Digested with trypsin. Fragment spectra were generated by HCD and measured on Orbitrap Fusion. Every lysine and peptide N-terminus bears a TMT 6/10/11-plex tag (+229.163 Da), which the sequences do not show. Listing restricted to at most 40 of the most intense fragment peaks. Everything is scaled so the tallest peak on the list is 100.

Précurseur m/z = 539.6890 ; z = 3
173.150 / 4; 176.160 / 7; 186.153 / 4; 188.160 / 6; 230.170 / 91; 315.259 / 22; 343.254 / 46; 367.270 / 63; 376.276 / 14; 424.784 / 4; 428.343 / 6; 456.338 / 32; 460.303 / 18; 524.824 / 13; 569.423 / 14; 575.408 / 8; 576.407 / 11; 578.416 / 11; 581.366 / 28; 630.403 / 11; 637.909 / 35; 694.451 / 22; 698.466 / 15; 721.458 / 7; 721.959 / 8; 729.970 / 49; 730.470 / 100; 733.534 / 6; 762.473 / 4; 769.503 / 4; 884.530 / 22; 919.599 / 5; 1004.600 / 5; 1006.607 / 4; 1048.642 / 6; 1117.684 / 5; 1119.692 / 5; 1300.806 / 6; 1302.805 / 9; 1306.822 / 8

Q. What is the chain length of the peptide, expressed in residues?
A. 8 residues.

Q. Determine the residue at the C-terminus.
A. K (lysine).

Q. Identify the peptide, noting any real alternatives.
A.
- LIIEADKK: 99%

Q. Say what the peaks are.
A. {"whole tag": 230.170, "y2++": 367.270, "b1": 343.254, "y7++": 637.909, "b2": 456.338, "y6++": 581.366, "b6": 884.530, "a1": 315.259, "y4++": 460.303, "b4": 698.466, "y1": 376.276, "b3": 569.423, "y5++": 524.824, "y5": 1048.642, "y2": 733.534, "a2": 428.343, "y4": 919.599, "y3++": 424.784, "b5": 769.503}